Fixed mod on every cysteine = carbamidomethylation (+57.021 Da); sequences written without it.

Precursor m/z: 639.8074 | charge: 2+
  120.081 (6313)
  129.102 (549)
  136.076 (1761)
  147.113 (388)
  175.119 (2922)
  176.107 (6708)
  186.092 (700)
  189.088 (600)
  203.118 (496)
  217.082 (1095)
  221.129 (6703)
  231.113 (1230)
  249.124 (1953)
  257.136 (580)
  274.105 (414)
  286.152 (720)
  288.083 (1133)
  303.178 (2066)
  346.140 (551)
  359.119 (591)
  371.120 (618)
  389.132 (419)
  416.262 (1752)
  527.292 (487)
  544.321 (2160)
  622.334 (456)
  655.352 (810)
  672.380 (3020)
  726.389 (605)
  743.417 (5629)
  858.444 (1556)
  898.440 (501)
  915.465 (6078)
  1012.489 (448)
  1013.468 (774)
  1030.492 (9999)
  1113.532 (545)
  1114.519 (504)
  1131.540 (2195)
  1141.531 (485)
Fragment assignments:
imm F	120.081
y1	175.119
int(TD-CO)	189.088
int(TD)	217.082
a2	221.129
b2-H2O	231.113
b2	249.124
int(TDG)	274.105
y2-NH3	286.152
int(DGD)	288.083
y2	303.178
b3-H2O	346.140
int(DGDA)	359.119
int(TDGD)	389.132
y3	416.262
y4-NH3	527.292
y4	544.321
y5-NH3	655.352
y5	672.380
y6-NH3	726.389
y6	743.417
y7	858.444
y8-NH3	898.440
y8	915.465
y9-H2O	1012.489
y9-NH3	1013.468
y9	1030.492
y10-H2O	1113.532
y10-NH3	1114.519
y10	1131.540
Ranking:
- FTDGDAQQLQR, probability 99%
Calculated monoisotopic mass: 1277.6000 Da; Precursor mass error: +0.2 ppm; Share of listed intensity explained: 83%; Cleavages seen: 10 of 10; Protein match: Rap1 GTPase-activating protein 2 (RAP1GAP2, Q684P5); Taxon: Homo sapiens; Measured neutral mass: 1277.600 Da; Stretches of unproven order: none

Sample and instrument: Source species: Homo sapiens. Peptides were fragmented with HCD.